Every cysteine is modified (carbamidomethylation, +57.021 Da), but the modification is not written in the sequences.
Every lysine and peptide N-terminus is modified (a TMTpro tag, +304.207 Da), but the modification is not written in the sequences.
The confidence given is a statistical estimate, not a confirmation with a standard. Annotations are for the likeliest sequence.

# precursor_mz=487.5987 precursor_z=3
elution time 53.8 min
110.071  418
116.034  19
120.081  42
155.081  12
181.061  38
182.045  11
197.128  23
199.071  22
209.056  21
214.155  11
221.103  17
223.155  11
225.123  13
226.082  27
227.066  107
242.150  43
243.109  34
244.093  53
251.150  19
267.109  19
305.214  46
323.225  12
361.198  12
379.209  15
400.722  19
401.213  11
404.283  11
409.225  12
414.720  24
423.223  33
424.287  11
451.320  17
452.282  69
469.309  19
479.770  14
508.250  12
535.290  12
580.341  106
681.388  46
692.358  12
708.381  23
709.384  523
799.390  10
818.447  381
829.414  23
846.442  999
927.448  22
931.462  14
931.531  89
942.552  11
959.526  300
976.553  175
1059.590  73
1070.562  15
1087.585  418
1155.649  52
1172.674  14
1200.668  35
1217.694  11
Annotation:
  110.07 immonium H
  116.03 y1-NH3
  120.08 immonium F
  214.16 LQ-CO internal
  223.16 HL-CO internal
  242.15 LQ internal
  243.11 y2-H2O
  244.09 y2-NH3
  251.15 HL internal
  267.11 EH internal
  305.21 tag ion
  379.21 HLQ internal
  414.72 b4-H2O++
  424.29 a1
  452.28 b1
  508.25 QEHL internal
  535.29 b6-H2O++
  580.34 b2
  681.39 a3
  692.36 b3-NH3
  709.38 b3
  818.45 a4
  829.41 b4-NH3
  846.44 b4
  931.53 a5
  959.53 b5
  1059.59 a6
  1070.56 b6-NH3
  1087.59 b6
  1172.67 a7
  1200.67 b7
Top candidate: FQEHLQLQN
Est. probability: 99%
Modifications: only the fixed ones | Formula: C59[13C]7H102N16[15N]2O19 | Monoisotopic mass: 1459.7744 Da | Precursor mass error: -0.1 ppm | Bond coverage: 7 of 8 | Source protein: Clathrin heavy chain 1 (Cltc, P11442) | Location: 9-17 | Neutral mass: 1459.774 Da

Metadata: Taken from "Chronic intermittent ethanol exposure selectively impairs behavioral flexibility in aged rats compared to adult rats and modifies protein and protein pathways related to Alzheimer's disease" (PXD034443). The sample was sourced from Rattus norvegicus. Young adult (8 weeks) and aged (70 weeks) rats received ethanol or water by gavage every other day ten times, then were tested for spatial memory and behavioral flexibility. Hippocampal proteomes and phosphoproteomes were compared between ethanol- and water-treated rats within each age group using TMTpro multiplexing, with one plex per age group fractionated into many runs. Recorded for this sample: material: hippocampus; time: aged (70 weeks old at start); tmt mix: ethanol gavage and water gavage rats; fraction: 24. Cleaved with trypsin. Data were collected on Q Exactive HF.